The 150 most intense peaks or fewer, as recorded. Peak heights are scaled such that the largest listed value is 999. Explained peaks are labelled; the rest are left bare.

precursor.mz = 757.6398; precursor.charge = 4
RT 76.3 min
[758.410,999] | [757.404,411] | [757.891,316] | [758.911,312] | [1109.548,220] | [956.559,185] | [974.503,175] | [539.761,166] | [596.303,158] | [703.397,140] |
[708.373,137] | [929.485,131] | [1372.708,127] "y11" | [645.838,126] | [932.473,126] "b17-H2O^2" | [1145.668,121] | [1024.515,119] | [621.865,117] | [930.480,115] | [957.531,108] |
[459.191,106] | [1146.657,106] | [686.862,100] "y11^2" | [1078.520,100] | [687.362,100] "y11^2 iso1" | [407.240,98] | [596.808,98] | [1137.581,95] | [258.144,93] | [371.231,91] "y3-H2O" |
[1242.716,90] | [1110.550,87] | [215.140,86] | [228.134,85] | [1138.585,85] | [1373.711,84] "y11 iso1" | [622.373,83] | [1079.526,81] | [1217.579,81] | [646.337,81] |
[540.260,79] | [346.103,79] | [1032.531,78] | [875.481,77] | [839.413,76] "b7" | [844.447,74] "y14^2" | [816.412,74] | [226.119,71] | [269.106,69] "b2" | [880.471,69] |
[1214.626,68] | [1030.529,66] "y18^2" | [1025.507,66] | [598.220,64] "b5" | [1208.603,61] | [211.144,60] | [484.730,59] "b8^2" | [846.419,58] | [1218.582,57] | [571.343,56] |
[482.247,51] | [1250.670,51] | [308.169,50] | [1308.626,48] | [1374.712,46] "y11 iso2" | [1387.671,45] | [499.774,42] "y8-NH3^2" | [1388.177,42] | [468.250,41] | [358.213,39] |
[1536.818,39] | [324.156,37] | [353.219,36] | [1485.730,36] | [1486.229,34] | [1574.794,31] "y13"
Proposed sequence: HMEAELKELTSALTTPEMQKEIQELK, probability 90%
Modified residues: none
Chemical formula: C130H219N33O45S2
Calculated mass: 3026.5304 Da
Mass error: -0.1 ppm
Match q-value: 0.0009
Protein match: Homologous-pairing protein 2 homolog (Psmc3ip, O35047)
Location: 109-134
Species: Mus musculus

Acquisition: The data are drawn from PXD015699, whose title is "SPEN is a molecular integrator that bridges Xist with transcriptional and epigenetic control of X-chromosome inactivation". Material from Mus musculus was analysed. Enzyme: trypsin. Mass spectrometer Q Exactive HF-X, fragmentation HCD.